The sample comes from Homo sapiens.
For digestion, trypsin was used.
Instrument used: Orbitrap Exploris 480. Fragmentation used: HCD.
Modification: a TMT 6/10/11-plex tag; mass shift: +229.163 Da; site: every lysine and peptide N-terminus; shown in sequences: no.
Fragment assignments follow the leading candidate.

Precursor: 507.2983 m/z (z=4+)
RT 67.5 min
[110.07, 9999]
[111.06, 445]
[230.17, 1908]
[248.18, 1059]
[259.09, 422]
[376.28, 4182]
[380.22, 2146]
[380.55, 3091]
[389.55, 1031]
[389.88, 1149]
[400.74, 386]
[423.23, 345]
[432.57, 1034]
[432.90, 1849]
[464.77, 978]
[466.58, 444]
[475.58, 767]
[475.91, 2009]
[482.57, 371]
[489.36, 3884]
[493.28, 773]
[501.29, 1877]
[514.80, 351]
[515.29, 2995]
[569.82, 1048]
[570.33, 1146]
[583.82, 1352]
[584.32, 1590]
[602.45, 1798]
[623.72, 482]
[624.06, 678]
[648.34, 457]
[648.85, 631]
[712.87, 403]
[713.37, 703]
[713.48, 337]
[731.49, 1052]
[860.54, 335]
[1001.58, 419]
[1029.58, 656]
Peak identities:
y1 376.28
y2 489.36
y3 602.45
y4 731.49
y5 860.54
b4++ 400.74
b6++ 464.77
b7 1029.58
b7++ 515.29
b8++ 583.82
b8+++ 389.55
b9++ 648.34
b9+++ 432.57
b10++ 712.87
b10+++ 475.58
y4-H2O 713.48
y8-NH3++ 569.82
a7 1001.58
internal-EE 259.09
Imm-H 110.07
intact tag 230.17
b8+++ isotope 389.88
y8-NH3++ isotope 570.33
b8++ isotope 584.32
b9++ isotope 648.85
Best candidate: RVWEAGTHEELLK (confidence 0.99)
Error: +11.2 ppm | Organism: Homo sapiens | Cleavage: one end was not made by the enzyme | Residues the ladder does not order: R1-E4, A5-G6